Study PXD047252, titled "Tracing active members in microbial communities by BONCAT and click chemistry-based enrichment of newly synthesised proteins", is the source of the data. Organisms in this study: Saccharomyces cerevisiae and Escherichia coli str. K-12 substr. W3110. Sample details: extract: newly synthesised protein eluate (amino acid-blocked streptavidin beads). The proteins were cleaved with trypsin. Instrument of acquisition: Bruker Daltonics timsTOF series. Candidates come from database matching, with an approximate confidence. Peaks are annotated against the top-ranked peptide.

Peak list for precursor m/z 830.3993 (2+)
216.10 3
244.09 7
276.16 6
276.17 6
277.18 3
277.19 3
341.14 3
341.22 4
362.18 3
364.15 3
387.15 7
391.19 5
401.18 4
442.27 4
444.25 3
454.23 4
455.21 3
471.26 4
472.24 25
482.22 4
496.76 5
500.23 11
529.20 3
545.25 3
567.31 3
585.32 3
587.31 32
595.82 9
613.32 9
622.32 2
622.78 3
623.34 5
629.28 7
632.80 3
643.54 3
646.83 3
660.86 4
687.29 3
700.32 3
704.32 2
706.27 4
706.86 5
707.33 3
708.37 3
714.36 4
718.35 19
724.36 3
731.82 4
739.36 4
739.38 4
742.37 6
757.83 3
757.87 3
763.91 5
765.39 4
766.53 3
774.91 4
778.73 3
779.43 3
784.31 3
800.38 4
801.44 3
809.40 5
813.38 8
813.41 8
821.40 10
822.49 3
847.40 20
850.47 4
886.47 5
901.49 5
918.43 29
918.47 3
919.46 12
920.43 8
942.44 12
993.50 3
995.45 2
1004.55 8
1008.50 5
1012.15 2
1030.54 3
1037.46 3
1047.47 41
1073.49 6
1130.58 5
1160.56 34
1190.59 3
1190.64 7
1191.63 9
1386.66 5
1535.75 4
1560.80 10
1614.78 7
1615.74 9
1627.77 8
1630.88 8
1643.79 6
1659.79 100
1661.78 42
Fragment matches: 276.16 y2, 391.19 y3, 587.31 y5, 718.35 y6, 847.40 y7, 918.43 y8, 1047.47 y9, 1160.56 y10, 500.23 b5, 613.32 b6, 742.37 b7, 813.41 b8, 942.44 b9, 1073.49 b10, 482.22 b5-H2O, 724.36 b7-H2O, 472.24 a5, 585.32 a6, 821.40 prec-H2O++, 1659.79 prec
Matches:
1. LGDDVLEAEMPVDTR: 99%
Formula: C69H114N18O27S
Monoisotopic mass: 1658.7822 Da
Mass error: +1.1 ppm
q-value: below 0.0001